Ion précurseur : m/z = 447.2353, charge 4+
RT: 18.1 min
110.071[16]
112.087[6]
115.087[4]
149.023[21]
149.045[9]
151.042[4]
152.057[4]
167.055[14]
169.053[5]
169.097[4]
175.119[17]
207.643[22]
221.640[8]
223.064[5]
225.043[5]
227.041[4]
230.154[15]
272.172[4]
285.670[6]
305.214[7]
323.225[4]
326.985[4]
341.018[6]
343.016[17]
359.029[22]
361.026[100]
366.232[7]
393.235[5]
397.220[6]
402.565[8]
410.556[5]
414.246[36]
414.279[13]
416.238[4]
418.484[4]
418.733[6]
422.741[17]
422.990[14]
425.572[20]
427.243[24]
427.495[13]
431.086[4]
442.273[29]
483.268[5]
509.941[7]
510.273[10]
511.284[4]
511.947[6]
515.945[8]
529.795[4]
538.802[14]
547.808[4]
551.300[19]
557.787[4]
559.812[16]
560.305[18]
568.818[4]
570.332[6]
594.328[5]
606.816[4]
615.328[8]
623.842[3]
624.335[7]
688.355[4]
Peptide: (tmtpro)-HQPERPRS(ph)PAAR
Certainty: 0.99
Lower-ranked matches: none
Elemental formula: C66[13C]7H122N25[15N]2O23P; Matched intensity: 31%; Bond coverage: 5 of 11; Protein match: Zinc finger protein 219 (ZNF219, Q9P2Y4); Protein's organism: Homo sapiens; Observed mass: 1784.912 Da
Ions assigned: 175.119 = y1 +R | 414.246 = y4 +PAA | 442.273 = b1 +(tmtpro)-H | 221.640 = b1^2+ | 570.332 = b2 +Q | 285.670 = b2^2+ | 402.565 = b7^3+ | 397.220 = y4-17 | 483.268 = y5-98 | 511.284 = y9-98^2+ | 559.812 = y10-98^2+ | 623.842 = y11-98^2+ | 414.279 = a1 | 422.741 = precursor-98^4+ | 110.071 = imm(H) | 112.087 = imm(R-17) | 305.214 = cleaved tag | 422.990 = precursor-98^4+ isotope

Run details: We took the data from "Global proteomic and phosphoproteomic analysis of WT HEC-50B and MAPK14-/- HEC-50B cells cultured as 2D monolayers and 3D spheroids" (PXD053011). Organism(s): Homo sapiens. Sample details: strain: HEC-50B; material: cells; time: 12 days culture; extract: phosphopeptides (Fe-NTA enrichment); mixed conditions: wild type and MAPK14 knockout, 2D monolayer and 3D spheroid; fraction: 2. The proteins had been digested by trypsin. Measured on Orbitrap Exploris 480 (HCD).